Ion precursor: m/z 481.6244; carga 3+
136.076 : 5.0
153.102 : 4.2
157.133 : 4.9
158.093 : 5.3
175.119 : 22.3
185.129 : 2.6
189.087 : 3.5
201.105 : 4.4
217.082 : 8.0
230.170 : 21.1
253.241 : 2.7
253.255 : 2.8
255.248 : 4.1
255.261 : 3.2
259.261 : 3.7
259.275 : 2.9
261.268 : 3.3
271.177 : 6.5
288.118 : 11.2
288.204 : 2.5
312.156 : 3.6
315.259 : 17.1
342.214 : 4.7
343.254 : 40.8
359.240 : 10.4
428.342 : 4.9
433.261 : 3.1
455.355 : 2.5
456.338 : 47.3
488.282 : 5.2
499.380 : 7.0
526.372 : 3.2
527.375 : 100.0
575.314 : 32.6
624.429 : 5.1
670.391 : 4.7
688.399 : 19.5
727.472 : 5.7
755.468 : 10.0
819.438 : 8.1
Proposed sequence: [TMT6plex]-ILAPMLSEAIR (prob. 99%)
Mods: a TMT 6/10/11-plex tag on the N-terminus
Elemental formula: C62[13C]4H116N15[15N]O17S
Calculated monoisotopic mass: 1441.8530 Da
Precursor mass error: -1.1 ppm
Matched intensity: 89%
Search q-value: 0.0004
Protein match: Trifunctional enzyme subunit alpha, mitochondrial (MGAL_10B033388, A0A8B6CMG1)
Species: Mytilus galloprovincialis
Order not fixed by the main ion series: none
Peak identities:
157.13 → int. LA-CO
158.09 → y1-NH3
175.12 → y1
185.13 → int. LA
189.09 → int. SE-CO
217.08 → int. SE
230.17 → tag ion
271.18 → y2-NH3
288.12 → int. SEA
288.20 → y2
315.26 → a1
342.21 → y3-NH3
343.25 → b1
359.24 → y3
428.34 → a2
456.34 → b2
488.28 → y4
499.38 → a3
527.38 → b3
575.31 → y5
624.43 → b4
670.39 → y6-H2O
688.40 → y6
727.47 → a5
755.47 → b5
819.44 → y7

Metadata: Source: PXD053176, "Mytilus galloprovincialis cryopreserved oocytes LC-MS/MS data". Organism(s): Mytilus galloprovincialis. The sample: material: oocytes; multiplexed conditions: seawater control, DMSO 1.5 M, ethylene glycol 1.5 M, each cryoprotectant with flash freezing or monitored slow freezing; fraction: 8. Protein digestion was performed with trypsin. Instrument | LTQ Orbitrap Elite.